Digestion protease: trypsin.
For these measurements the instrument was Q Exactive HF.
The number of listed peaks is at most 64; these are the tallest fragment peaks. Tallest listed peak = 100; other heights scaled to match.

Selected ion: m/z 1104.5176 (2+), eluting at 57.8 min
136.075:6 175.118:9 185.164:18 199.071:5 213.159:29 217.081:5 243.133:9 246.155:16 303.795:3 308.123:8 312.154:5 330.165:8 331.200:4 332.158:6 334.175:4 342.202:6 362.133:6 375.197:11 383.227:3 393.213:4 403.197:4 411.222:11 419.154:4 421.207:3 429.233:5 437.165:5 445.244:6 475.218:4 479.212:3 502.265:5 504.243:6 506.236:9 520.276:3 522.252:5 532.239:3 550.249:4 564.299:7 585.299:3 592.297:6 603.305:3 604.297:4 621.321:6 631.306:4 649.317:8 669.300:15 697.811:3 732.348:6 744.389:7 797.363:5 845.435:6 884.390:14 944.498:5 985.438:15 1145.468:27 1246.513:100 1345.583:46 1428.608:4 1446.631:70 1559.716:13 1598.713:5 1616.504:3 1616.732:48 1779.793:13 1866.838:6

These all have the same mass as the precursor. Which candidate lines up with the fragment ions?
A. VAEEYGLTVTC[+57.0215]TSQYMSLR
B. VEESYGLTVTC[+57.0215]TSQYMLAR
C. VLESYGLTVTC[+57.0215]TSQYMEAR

Option: C; peptide: VLESYGLTVTC[+57.0215]TSQYMEAR. Matches (b and y ions) = 1 for A, 2 for B and 21 for C.

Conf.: 0.99
Annotated peaks: 136.075 is Imm-Y; 175.118 is y1; 185.164 is a2; 199.071 is ES-H2O internal; 213.159 is b2; 217.081 is ES internal; 243.133 is LE internal; 246.155 is y2; 308.123 is SYG internal; 312.154 is LES-H2O internal; 330.165 is LES internal; 334.175 is YGL internal; 342.202 is b3; 375.197 is y3; 411.222 is b4-H2O; 421.207 is SYGL internal; 429.233 is b4; 437.165 is ESYG internal; 506.236 is y4; 564.299 is a5; 592.297 is b5; 621.321 is a6; 631.306 is b6-H2O; 649.317 is b6; 669.300 is y5; 744.389 is b7-H2O; 797.363 is y6; 845.435 is b8-H2O; 884.390 is y7; 944.498 is b9-H2O; 985.438 is y8; 1145.468 is y9; 1246.513 is y10; 1345.583 is y11; 1428.608 is y12-H2O; 1446.631 is y12; 1559.716 is y13; 1598.713 is y14-H2O; 1616.732 is y14; 1779.793 is y15; 1866.838 is y16